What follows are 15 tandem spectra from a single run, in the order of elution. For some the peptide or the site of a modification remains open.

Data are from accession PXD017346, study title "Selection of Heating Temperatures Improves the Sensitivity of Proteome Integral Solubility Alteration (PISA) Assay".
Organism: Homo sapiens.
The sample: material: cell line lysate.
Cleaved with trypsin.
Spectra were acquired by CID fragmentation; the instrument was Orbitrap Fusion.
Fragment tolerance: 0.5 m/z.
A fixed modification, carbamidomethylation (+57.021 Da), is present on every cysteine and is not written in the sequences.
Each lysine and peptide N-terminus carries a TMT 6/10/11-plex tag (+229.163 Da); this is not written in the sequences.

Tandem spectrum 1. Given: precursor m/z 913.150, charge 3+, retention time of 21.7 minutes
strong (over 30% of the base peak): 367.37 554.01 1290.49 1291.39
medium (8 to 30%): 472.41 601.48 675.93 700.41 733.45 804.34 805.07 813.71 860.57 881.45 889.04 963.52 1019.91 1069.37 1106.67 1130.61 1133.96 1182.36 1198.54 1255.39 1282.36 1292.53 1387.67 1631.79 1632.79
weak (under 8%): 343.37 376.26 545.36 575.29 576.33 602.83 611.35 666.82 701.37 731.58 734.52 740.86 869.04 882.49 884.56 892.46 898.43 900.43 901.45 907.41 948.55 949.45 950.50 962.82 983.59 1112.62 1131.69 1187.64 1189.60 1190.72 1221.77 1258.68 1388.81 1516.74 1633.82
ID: LEEVLSTEGAEEN(+0.98)GNSDKK
ID confidence: almost certain, 99%
Next best: -
Mods: deamidation on N13; Monoisotopic mass: 2736.4274 Da; Order not shown by the fragments: L5-S6, G14-D17
Annotation: 343.37 (b1), 367.37 (y2++), 376.26 (y1), 472.41 (b2), 554.01 (y6++), 601.48 (b3), 611.35 (y7++), 675.93 (y8++), 700.41 (b4), 701.37 (b4 iso1), 731.58 (y9-H2O++), 733.45 (y2), 734.52 (y2 iso1), 740.86 (y9++), 804.34 (y11++), 869.04 (y12++), 900.43 (b6), 983.59 (b7-H2O), 1019.91 (y15++), 1069.37 (y16++), 1106.67 (y6), 1112.62 (b8-H2O), 1130.61 (b8), 1131.69 (b8 iso1), 1133.96 (y17++), 1187.64 (b9), 1198.54 (y18++), 1221.77 (y7), 1258.68 (b10), 1387.67 (b11), 1388.81 (b11 iso1), 1516.74 (b12), 1631.79 (b13), 1632.79 (b13 iso1)

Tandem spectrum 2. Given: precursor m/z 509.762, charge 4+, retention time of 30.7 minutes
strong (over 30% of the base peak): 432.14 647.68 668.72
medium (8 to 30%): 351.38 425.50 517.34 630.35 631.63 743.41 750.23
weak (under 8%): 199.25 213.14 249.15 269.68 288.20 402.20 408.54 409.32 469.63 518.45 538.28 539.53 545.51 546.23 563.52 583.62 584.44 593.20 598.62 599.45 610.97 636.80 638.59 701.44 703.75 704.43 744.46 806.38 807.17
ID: GDDLLPAGTEDYIHIR and a sodium ion in place of a proton (+21.982 Da), position not fixed by the fragments
ID confidence: highly likely, 90%
Next best: -
Annotation: 213.14 (y3++), 288.20 (y2), 351.38 (y5++), 402.20 (b2), 432.14 (y11+++), 469.63 (y12+++), 517.34 (b3), 518.45 (b3 iso1), 538.28 (y4), 563.52 (y9++), 610.97 (b10++), 630.35 (b4), 647.68 (y11++), 668.72 (b11++), 743.41 (b5), 744.46 (b5 iso1), 750.23 (b12++), 806.38 (b13++)

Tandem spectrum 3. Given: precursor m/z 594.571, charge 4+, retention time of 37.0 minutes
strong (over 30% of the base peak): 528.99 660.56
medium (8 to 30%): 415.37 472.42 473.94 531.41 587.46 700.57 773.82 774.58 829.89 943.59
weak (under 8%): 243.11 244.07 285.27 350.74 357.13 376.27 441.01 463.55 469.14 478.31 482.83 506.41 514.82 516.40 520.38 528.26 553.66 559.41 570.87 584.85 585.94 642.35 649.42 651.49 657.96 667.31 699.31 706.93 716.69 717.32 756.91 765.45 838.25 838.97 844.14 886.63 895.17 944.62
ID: AGTQIENIEEDFRD(-18.01)GLK
ID confidence: about even, 45%
Next best: AGTQIENIEED(-18.01)FRDGLK [less likely, 35%]
Localization is not certain.
Annotation for the leading candidate: 376.27 (y1), 415.37 (b6++), 473.94 (y6++), 528.99 (b8++), 531.41 (y7++), 587.46 (b4), 651.49 (y9-H2O++), 657.96 (b10++), 660.56 (y9++), 700.57 (b5), 717.32 (y10++), 773.82 (y11++), 895.17 (y13++), 943.59 (b7), 944.62 (b7 iso1)

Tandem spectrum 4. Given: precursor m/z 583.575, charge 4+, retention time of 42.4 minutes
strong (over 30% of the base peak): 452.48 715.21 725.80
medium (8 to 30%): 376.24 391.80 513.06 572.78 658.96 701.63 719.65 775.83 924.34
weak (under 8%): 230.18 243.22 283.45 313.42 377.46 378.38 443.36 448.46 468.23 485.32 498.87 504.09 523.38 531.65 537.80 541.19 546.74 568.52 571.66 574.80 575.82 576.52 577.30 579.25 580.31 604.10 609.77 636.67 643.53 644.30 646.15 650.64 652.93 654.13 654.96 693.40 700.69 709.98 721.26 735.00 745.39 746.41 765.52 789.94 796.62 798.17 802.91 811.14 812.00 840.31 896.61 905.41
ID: VRPAELEQFESTIGFK + a sodium ion in place of a proton (+21.982 Da) (site open)
ID confidence: highly likely, 90%
Next best: -
Annotation: 376.24 (y1), 391.80 (b5++), 485.32 (b2), 513.06 (b7++), 523.38 (y2), 693.40 (y4), 725.80 (b10++), 775.83 (y11++), 924.34 (y14++)

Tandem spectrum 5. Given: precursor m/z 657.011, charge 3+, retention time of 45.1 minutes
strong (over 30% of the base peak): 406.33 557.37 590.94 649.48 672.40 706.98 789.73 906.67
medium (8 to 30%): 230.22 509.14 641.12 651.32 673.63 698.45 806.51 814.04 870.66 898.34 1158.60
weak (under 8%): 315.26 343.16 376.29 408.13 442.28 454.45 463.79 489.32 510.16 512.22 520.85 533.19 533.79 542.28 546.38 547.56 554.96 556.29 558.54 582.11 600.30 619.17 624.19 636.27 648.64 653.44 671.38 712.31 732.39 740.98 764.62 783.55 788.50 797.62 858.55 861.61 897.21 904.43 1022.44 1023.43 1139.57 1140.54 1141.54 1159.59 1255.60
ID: IVDDWANDGWGLK, carrying a sodium ion in place of a proton (+21.982 Da) at an undetermined site
ID confidence: highly likely, 90%
Next best: -
Annotation: 315.26 (a1), 343.16 (b1), 376.29 (y1), 442.28 (b2), 546.38 (y3), 547.56 (y3 iso1), 556.29 (y8++), 557.37 (b3), 558.54 (b3 iso1), 590.94 (b8++), 641.12 (y9-NH3++), 649.48 (y9++), 651.32 (prec-H2O+++), 672.40 (b4), 706.98 (y10++), 740.98 (b11++), 764.62 (y11++), 788.50 (b12-H2O++), 789.73 (y5), 797.62 (b12++), 814.04 (y12++)

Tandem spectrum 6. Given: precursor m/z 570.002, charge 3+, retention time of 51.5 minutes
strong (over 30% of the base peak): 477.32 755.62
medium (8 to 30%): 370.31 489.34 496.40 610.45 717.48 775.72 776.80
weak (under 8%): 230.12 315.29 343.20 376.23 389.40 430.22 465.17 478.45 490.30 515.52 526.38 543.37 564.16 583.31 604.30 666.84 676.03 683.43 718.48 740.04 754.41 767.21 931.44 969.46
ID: ISIPDVDLDLK, carrying a sodium ion in place of a proton (+21.982 Da) at an undetermined site
ID confidence: highly likely, 90%
Next best: -
Annotation: 343.20 (b1), 376.23 (y1), 430.22 (b2), 477.32 (y6++), 489.34 (y2), 490.30 (y2 iso1), 496.40 (b7++), 543.37 (b3), 564.16 (prec-H2O+++), 583.31 (y8++), 610.45 (b9++), 666.84 (b10++), 683.43 (y10++), 717.48 (y4), 718.48 (y4 iso1), 755.62 (b5)

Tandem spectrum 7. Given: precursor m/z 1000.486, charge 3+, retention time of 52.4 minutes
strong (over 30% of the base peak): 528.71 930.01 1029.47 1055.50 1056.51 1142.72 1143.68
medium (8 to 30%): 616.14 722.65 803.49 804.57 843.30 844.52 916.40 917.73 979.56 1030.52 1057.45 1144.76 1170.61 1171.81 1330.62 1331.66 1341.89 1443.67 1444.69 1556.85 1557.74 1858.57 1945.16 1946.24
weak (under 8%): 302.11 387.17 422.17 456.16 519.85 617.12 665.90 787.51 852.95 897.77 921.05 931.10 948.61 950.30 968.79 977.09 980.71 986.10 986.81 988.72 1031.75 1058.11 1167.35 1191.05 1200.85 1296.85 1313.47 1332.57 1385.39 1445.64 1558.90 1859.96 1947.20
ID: GIEEEEILPGFILCDPN(+0.98)NLCHSGR
ID confidence: highly likely, 90%
Next best: GIEEEEILPGFILCDPNN(+0.98)LCHSGR [less likely, 5%]
Localization is not certain.
Mods: deamidation on N17; Monoisotopic mass: 2998.4367 Da; Order not shown by the fragments: G1-E5, P9-G10, F11-L13, P16-N17, N18-L19, H21-R24
Annotation for the leading candidate: 302.11 (y3-NH3), 422.17 (y7++), 456.16 (y4), 528.71 (y9++), 616.14 (y5), 665.90 (y11++), 722.65 (y12++ or b11++), 787.51 (b5), 843.30 (y7), 916.40 (b6), 977.09 (y17-H2O++), 986.10 (y17++), 1029.47 (b7), 1030.52 (b7 iso1), 1055.50 (y9), 1056.51 (y9 iso1), 1142.72 (b8), 1143.68 (b8 iso1), 1170.61 (y10), 1296.85 (b10), 1313.47 (y11-NH3), 1330.62 (y11), 1331.66 (y11 iso1), 1443.67 (y12 or b11), 1556.85 (b12 or y13), 1945.16 (b15)

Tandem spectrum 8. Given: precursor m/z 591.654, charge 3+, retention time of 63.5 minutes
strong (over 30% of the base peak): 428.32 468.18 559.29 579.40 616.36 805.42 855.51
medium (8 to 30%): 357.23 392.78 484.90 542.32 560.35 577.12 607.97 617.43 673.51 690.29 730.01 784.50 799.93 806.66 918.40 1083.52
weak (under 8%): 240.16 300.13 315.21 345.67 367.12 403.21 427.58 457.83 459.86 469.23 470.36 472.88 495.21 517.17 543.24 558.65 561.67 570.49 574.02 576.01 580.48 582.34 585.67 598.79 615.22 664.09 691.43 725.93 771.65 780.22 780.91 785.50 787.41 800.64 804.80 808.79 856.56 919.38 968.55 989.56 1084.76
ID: MVGVPAALDMMLT(-18.01)GR
ID confidence: highly likely, 85%
Next best: -
Mods: dehydration on T13; Monoisotopic mass: 1771.9350 Da; Order not shown by the fragments: M1-G3, T13-G14
Annotation: 315.21 (y3), 345.67 (y6++), 357.23 (b5++), 392.78 (b6++), 403.21 (y7++), 428.32 (y4 or b7++), 459.86 (y8++), 484.90 (b8++), 495.21 (y9++), 517.17 (b3), 542.32 (b9++ or y5-NH3), 559.29 (y5), 560.35 (y5 iso1), 579.40 (y11++), 607.97 (b10++), 616.36 (b4), 617.43 (b4 iso1), 673.51 (b11++), 690.29 (y6), 691.43 (y6 iso1), 730.01 (b12++), 784.50 (b6), 785.50 (b6 iso1), 799.93 (b14++), 805.42 (y7), 855.51 (b7), 856.56 (b7 iso1), 918.40 (y8), 919.38 (y8 iso1), 968.55 (b8), 989.56 (y9), 1083.52 (b9)

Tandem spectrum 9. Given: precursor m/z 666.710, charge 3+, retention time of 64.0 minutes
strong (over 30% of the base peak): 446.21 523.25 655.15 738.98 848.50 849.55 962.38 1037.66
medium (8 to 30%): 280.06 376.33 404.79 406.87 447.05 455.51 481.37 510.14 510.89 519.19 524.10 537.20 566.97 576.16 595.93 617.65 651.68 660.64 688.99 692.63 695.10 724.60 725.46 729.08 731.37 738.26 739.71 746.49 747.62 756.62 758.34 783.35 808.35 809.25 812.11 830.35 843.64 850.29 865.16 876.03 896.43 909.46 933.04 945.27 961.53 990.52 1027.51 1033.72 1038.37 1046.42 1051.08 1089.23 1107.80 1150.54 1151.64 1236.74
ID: FCTGLTQIET(-18.01)LFK
ID confidence: more likely than not, 65%
Next best: FCTGLTQIE(-18.01)TLFK [less likely, 25%]
Localization is not certain.
Annotation for the leading candidate: 376.33 (y1), 446.21 (b6-H2O++), 481.37 (y6++), 519.19 (b2-H2O or b7++), 523.25 (y2), 524.10 (y2 iso1), 537.20 (b2), 595.93 (y8++), 731.37 (y11++), 738.26 (b11++), 808.35 (b5), 809.25 (b5 iso1), 812.11 (b12++), 848.50 (y5), 849.55 (y5 iso1), 909.46 (b6), 961.53 (y6), 1037.66 (b7), 1150.54 (b8), 1151.64 (b8 iso1)

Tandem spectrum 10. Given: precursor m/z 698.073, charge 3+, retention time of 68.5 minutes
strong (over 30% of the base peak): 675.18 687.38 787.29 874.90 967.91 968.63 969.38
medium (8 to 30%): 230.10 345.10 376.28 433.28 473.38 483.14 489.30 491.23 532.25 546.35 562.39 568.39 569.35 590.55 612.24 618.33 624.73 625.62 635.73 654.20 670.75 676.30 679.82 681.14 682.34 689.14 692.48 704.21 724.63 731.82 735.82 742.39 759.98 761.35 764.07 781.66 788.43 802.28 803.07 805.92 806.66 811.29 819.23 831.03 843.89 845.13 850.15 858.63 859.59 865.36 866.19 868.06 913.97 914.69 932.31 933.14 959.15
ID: DQVDIAVQELLQLK + a sodium ion in place of a proton (+21.982 Da) (site open)
ID confidence: highly likely, 90%
Next best: -
Annotation: 345.10 (b1), 376.28 (y1), 473.38 (b2), 489.30 (y2), 687.38 (b4), 874.90 (y13++)

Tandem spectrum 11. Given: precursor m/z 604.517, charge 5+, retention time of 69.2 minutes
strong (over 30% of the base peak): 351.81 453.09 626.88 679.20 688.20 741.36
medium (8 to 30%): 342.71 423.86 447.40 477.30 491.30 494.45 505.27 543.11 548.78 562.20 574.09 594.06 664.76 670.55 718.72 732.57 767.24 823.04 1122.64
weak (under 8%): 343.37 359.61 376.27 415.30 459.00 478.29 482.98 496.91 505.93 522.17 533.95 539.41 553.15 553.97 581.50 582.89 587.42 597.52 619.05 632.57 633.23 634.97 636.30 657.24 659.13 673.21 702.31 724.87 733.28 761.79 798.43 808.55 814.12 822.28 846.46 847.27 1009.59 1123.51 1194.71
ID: FNLNQYLPNFYPLDMSEPQTK at M+1
ID confidence: almost certain, 98%
Next best: -
Mods: only the fixed ones; Monoisotopic mass: 3016.5410 Da; Order not shown by the fragments: F1-N2, L3-Q5, P8-F10, P12-E17, P18-Q19
Annotation: 351.81 (y4++), 376.27 (y1), 423.86 (b5++), 477.30 (y2), 478.29 (y2 iso1), 491.30 (b2), 505.27 (b6++), 688.20 (y10++), 702.31 (y4), 741.36 (b10++), 846.46 (b5), 1009.59 (b6), 1122.64 (b7), 1123.51 (b7 iso1)

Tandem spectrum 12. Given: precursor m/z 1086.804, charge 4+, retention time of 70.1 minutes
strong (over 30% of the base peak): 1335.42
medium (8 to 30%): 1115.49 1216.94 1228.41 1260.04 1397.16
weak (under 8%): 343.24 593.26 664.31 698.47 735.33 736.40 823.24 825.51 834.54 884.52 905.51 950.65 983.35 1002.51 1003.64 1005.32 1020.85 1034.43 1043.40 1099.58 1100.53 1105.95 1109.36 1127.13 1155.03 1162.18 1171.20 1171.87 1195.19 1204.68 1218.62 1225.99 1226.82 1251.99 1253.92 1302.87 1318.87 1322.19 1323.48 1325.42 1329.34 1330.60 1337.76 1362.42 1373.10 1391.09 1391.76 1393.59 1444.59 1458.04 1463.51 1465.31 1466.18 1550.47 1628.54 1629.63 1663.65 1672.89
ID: unknown

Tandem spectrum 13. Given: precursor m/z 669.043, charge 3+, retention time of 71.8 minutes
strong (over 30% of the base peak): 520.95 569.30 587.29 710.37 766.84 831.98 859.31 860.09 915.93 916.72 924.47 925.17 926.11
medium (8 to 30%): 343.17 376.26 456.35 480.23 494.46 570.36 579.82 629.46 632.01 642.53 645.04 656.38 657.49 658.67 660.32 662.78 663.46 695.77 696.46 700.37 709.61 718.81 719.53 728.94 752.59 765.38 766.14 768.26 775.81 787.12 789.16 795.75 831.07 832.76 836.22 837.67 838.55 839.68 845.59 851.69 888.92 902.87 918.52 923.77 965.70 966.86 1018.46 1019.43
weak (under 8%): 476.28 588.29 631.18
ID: LLIPVAEGMNEIWLR, carrying a sodium ion in place of a proton (+21.982 Da) at an undetermined site
ID confidence: highly likely, 90%
Next best: -
Annotation: 343.17 (b1), 456.35 (b2), 494.46 (b7++), 569.30 (b3 or y4-H2O), 587.29 (y4), 710.37 (b11++), 718.81 (y12++), 765.38 (b5), 766.84 (b12++), 831.98 (y14++), 859.31 (b13++), 915.93 (b14++), 1018.46 (y8)

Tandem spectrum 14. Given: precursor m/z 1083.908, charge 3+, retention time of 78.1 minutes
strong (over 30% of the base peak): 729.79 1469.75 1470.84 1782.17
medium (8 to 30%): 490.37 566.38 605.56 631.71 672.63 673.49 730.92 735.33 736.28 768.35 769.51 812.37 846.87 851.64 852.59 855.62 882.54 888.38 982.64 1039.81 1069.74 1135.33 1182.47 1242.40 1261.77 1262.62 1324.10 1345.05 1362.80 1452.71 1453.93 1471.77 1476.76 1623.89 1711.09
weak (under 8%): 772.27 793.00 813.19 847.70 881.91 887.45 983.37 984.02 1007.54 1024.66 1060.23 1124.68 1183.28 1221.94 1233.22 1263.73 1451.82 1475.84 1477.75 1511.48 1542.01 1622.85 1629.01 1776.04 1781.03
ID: SQTTGFPSLITIFSAPNYLDVYN(+0.98)NK
ID confidence: more likely than not, 80%
Next best: SQTTGFPSLITIFSAPNYLDVYNN(+0.98)K [less likely, 10%]
Localization is not certain.
Annotation for the leading candidate: 490.37 (y2), 605.56 (y3), 631.71 (b10++), 729.79 (b12-H2O++), 768.35 (y4), 812.37 (b13++), 851.64 (b6), 855.62 (b14++), 888.38 (y13++), 982.64 (y6), 1007.54 (a8), 1261.77 (b10), 1262.62 (b10 iso1), 1362.80 (b11), 1451.82 (y10-H2O), 1452.71 (y10-NH3), 1469.75 (y10), 1470.84 (y10 iso1), 1475.84 (b12), 1622.85 (b13), 1781.03 (b15)

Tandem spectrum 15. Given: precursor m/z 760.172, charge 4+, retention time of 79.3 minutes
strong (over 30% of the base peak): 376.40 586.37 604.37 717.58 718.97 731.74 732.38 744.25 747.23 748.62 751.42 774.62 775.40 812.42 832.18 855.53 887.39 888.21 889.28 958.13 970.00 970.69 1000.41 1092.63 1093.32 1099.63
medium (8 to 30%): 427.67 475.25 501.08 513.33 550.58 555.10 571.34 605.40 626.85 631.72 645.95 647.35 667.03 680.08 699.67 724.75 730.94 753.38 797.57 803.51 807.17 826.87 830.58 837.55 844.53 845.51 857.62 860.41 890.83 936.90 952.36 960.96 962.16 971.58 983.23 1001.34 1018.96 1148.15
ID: AVLMENIVYLTNSLELEHIEVK + a sodium ion in place of a proton (+21.982 Da) (site open)
ID confidence: highly likely, 90%
Next best: -
Annotation: 376.40 (y1), 475.25 (y2), 513.33 (b3), 555.10 (y12+++), 604.37 (y3), 605.40 (y3 iso1), 647.35 (y14+++), 717.58 (y4), 830.58 (b13-H2O++), 832.18 (y12++), 837.55 (y5-NH3), 887.39 (b6), 970.00 (y14++), 1000.41 (b7), 1001.34 (b7 iso1), 1092.63 (b17++), 1099.63 (b8)